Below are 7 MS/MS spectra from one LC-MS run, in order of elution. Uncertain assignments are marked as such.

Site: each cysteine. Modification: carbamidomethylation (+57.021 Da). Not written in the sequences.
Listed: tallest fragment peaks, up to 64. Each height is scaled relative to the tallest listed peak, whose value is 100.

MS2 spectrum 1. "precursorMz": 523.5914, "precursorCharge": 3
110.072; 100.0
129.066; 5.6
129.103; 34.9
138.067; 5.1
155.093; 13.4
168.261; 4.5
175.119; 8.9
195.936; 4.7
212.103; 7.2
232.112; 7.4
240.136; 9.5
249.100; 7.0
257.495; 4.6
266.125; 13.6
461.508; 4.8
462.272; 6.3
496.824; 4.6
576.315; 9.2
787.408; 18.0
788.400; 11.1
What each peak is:
175.119 y1 +R
462.272 y4 +SSI
576.315 y5 +N
787.408 y7 +PN
266.125 b2 +HQ
249.100 b2-NH3
212.103 int(PN)
110.072 imm H
First choice: HQCVEKPNNSSIR (confidence 0.90)
Calculated monoisotopic mass: 1567.7525 Da
Explained intensity: 61%
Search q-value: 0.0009
Taxon: Chlamydomonas reinhardtii

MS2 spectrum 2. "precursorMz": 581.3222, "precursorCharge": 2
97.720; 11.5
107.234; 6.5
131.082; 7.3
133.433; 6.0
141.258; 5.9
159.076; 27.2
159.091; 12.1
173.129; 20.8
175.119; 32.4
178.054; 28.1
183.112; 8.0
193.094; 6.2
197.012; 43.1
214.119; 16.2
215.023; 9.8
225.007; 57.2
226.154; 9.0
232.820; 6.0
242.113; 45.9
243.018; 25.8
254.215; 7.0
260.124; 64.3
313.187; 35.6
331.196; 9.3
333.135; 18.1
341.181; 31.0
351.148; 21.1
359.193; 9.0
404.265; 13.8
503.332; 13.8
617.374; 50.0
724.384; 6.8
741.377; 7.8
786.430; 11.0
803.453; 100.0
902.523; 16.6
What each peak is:
175.119 y1 +R
404.265 y3 +TK
503.332 y4 +V
617.374 y5 +N
803.453 y6 +W
902.523 y7 +V
159.076 b2 +TG
260.124 b3 +T
359.193 b4 +V
786.430 y6-NH3
242.113 b3-H2O
341.181 b4-H2O
131.082 a2
331.196 a4
214.119 int(NV)
159.091 imm W
First choice: TGTVWNVTKR (confidence 0.99)
Calculated monoisotopic mass: 1160.6302 Da
Explained intensity: 57%
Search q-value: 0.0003
Taxon: Chlamydomonas reinhardtii

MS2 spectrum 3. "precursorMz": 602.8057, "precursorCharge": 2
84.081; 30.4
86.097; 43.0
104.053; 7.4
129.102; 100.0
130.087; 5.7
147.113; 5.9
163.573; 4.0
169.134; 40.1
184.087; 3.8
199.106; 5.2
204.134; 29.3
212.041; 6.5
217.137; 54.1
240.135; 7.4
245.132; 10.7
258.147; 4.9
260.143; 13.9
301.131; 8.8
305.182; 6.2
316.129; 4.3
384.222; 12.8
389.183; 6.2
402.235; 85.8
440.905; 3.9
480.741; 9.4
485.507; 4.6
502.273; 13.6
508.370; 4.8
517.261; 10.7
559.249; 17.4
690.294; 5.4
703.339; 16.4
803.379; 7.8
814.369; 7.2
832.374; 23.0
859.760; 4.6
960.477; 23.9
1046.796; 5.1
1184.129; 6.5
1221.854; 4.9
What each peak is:
147.113 y1 +K
204.134 y2 +G
305.182 y3 +T
402.235 y4 +P
517.261 y5 +D
703.339 y6 +W
960.477 y8 +KE
480.741 y8++
245.132 b2 +IM
502.273 b4 +KE
803.379 b6 +WD
129.102 y1-H2O
130.087 y1-NH3
384.222 y4-H2O
814.369 y7-H2O
217.137 a2
199.106 int(PT)
240.135 int(KE-H2O)
258.147 int(KE)
260.143 int(MK)
316.129 int(EW)
389.183 int(MKE)
559.249 int(KEWD)
84.081 imm K-NH3
86.097 imm L/I
104.053 imm M
First choice: IMKEWDPTGK (confidence 0.99)
Calculated monoisotopic mass: 1203.5958 Da
Explained intensity: 81%
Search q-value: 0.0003
Taxon: Chlamydomonas reinhardtii

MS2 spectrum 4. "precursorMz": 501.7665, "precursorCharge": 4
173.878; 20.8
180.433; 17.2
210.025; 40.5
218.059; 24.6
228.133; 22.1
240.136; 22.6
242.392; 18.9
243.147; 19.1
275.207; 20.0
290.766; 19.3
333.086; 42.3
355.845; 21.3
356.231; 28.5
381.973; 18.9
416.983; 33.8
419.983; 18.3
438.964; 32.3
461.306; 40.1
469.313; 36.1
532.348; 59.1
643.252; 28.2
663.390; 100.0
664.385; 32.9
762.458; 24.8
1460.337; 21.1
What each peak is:
275.207 y2 +KK
461.306 y4 +SV
532.348 y5 +A
663.390 y6 +M
762.458 y7 +V
228.133 b2 +LN
356.231 b3 +K
469.313 b4 +L
218.059 int(CG)
240.136 int(PAA)
243.147 int(NK)
333.086 int(CGD)
First choice: LNKLPAAACGDMVMASVKK (confidence 0.90)
Calculated monoisotopic mass: 2003.0366 Da
Explained intensity: 58%
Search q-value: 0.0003
Taxon: Chlamydomonas reinhardtii

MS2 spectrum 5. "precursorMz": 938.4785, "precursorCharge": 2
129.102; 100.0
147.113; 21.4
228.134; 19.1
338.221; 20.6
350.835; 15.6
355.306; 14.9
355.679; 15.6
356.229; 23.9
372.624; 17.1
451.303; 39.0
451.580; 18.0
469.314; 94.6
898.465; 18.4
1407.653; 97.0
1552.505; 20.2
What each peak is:
147.113 y1 +K
1407.653 y14
228.134 b2 +LN
356.229 b3 +K
469.314 b4 +L
129.102 y1-H2O
338.221 b3-H2O
451.303 b4-H2O
First choice: LNKLPAAACGDMVMASVK (confidence 0.60)

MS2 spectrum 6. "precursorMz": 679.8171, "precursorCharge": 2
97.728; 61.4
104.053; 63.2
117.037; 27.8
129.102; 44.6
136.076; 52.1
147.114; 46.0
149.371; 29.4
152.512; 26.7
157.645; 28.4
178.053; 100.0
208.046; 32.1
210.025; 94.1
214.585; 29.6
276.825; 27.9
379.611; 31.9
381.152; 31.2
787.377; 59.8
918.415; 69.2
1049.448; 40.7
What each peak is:
147.114 y1 +K
787.377 b7
918.415 b8 +M
1049.448 b9 +M
129.102 y1-H2O
104.053 imm M
136.076 imm Y
First choice: RMEIAADMMYK (confidence 0.90)
Calculated monoisotopic mass: 1357.6192 Da
Explained intensity: 42%
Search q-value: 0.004
Taxon: Chlamydomonas reinhardtii

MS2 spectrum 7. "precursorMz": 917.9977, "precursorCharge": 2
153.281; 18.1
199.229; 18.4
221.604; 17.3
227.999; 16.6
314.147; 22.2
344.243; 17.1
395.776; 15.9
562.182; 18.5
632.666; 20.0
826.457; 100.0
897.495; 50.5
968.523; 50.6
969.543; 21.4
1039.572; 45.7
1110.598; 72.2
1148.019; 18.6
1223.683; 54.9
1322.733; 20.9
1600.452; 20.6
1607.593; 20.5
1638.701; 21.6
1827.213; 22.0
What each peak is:
826.457 y8
897.495 y9 +A
968.523 y10 +A
1039.572 y11 +A
1110.598 y12 +A
1223.683 y13 +L
1322.733 y14 +V
314.147 b4
First choice: GGQAAGAVLAAAAPAGQLQGR (confidence 0.90)
Calculated monoisotopic mass: 1833.9809 Da
Explained intensity: 61%
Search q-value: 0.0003
Taxon: Chlamydomonas reinhardtii

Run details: The sample under study is from Chlamydomonas reinhardtii. Cleaved with trypsin. MS instrument: Q Exactive.